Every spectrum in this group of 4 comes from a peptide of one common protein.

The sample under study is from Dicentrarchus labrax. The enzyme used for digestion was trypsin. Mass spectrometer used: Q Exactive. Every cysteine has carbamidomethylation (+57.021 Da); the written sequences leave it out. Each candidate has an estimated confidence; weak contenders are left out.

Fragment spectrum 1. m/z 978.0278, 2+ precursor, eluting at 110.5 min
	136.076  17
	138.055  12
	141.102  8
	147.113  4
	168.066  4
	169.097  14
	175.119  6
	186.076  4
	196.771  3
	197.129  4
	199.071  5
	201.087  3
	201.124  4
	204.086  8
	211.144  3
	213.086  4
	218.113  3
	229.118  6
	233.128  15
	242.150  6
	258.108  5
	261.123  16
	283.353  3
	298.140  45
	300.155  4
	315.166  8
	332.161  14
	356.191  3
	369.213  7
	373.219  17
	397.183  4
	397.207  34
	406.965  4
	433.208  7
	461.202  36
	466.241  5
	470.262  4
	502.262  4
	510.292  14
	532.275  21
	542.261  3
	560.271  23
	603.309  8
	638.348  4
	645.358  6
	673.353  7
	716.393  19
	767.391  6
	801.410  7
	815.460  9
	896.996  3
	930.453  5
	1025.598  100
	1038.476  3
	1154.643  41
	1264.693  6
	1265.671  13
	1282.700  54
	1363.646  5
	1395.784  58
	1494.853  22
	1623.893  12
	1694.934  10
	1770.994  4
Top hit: YPAEVIQEPLVLTEPTR (confidence 99%)
What each peak is:
175.119: y1
373.219: y3
502.262: y4
603.309: y5
716.393: y6
815.460: y7
1025.598: y9
1154.643: y10
1282.700: y11
1395.784: y12
1494.853: y13
1623.893: y14
1694.934: y15
261.123: b2
332.161: b3
461.202: b4
560.271: b5
673.353: b6
801.410: b7
930.453: b8
356.191: y3-NH3
1264.693: y11-H2O
1265.671: y11-NH3
542.261: b5-H2O
233.128: a2
433.208: a4
532.275: a5
645.358: a6
141.102: PA-CO internal
169.097: PA internal
201.087: AE internal
201.124: EV-CO internal
211.144: PL internal
229.118: EV internal
242.150: IQ internal
258.108: QE internal
298.140: PAE internal
300.155: AEV internal
397.207: PAEV internal
470.262: EVIQ internal
510.292: PAEVI internal
638.348: PAEVIQ internal
136.076: imm Y

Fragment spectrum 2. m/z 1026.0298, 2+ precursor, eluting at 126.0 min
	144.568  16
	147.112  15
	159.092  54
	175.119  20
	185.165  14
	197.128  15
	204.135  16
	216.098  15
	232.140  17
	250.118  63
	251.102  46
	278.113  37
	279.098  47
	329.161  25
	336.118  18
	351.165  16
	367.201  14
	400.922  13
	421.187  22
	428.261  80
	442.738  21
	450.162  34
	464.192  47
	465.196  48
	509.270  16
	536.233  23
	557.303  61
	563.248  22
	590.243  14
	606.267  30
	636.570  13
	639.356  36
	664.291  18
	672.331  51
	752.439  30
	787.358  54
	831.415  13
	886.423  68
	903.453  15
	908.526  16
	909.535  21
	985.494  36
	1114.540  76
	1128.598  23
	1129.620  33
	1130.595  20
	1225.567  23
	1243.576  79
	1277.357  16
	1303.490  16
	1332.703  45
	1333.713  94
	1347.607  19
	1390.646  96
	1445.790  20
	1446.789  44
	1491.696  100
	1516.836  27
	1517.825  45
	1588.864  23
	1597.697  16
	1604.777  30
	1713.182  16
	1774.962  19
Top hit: NYWAAIGFGYGVIHAGGIGK (confidence 99%)
What each peak is:
147.112: y1
204.135: y2
639.356: y7
752.439: y8
908.526: y10
1332.703: y14
1445.790: y15
1516.836: y16
278.113: b2
464.192: b3
606.267: b5
250.118: a2
329.161: WAA internal
421.187: YWA internal
159.092: imm W

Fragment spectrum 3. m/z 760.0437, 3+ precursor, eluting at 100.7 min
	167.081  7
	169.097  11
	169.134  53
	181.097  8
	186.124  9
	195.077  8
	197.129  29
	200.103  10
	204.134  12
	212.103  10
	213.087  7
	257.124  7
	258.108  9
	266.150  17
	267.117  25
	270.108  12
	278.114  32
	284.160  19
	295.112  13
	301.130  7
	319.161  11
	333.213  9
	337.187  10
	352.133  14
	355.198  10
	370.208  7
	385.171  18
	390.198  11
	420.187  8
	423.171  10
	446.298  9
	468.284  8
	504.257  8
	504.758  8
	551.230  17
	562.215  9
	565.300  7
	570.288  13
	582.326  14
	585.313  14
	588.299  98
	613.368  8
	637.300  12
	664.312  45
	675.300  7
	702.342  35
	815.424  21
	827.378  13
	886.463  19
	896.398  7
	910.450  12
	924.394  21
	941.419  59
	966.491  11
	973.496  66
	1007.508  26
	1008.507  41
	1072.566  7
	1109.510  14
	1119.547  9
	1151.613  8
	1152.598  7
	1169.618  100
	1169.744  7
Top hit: MYGAQIYNPAPVSALNPTADGK (confidence 99%)
What each peak is:
204.134: y2
319.161: y3
390.198: y4
588.299: y6
702.342: y7
815.424: y8
886.463: y9
973.496: y10
1072.566: y11
1169.618: y12
585.313: y12++
295.112: b2
352.133: b3
423.171: b4
551.230: b5
664.312: b6
827.378: b7
941.419: b8
1109.510: b10
186.124: y2-H2O
570.288: y6-H2O
1151.613: y12-H2O
1152.598: y12-NH3
924.394: b8-NH3
267.117: a2
169.097: PA internal
169.134: PV-CO internal
197.129: PV internal
200.103: AQ internal
212.103: NP internal
257.124: GAQ internal
266.150: PAP internal
278.114: YN internal
284.160: PVS internal
355.198: APVS internal
370.208: GAQI internal
385.171: PTAD internal
420.187: YGAQ internal
468.284: PVSAL internal
582.326: PVSALN internal

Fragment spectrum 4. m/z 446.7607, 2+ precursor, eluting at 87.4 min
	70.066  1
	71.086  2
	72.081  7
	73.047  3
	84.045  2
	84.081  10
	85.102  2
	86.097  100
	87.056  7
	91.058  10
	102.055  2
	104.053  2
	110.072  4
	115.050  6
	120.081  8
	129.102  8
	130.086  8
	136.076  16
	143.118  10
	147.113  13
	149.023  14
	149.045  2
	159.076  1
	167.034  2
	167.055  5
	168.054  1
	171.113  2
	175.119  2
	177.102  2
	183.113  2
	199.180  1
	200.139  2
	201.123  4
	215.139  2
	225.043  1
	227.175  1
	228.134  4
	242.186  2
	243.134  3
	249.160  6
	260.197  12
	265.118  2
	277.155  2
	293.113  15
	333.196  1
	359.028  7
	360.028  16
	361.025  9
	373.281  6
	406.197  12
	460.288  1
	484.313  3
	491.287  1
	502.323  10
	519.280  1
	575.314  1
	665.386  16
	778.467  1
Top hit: GGLYELLK (confidence 99%)
What each peak is:
147.113: y1
260.197: y2
373.281: y3
502.323: y4
665.386: y5
333.196: y5++
778.467: y6
115.050: b2
228.134: b3
129.102: y1-H2O
130.086: y1-NH3
242.186: y2-H2O
484.313: y4-H2O
87.056: a2
200.139: a3
143.118: GL-CO internal
171.113: GL internal
199.180: LL-CO internal
215.139: EL-CO internal
227.175: LL internal
243.134: EL internal
249.160: LY-CO internal
265.118: YE-CO internal
277.155: LY internal
293.113: YE internal
406.197: LYE internal
519.280: LYEL internal
84.045: imm E-H2O
84.081: imm K-NH3
86.097: imm L/I
102.055: imm E
136.076: imm Y

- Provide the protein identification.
  Dimethylglycine dehydrogenase, mitochondrial (dmgdh, A0A8C4DC00).

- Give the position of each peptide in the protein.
  MYGAQIYNPAPVSALNPTADGK (213-234), NYWAAIGFGYGVIHAGGIGK (395-414), GGLYELLK (477-484), YPAEVIQEPLVLTEPTR (843-859).

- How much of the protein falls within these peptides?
  Of the 870 residues in the protein, the peptides cover 67, or 8%.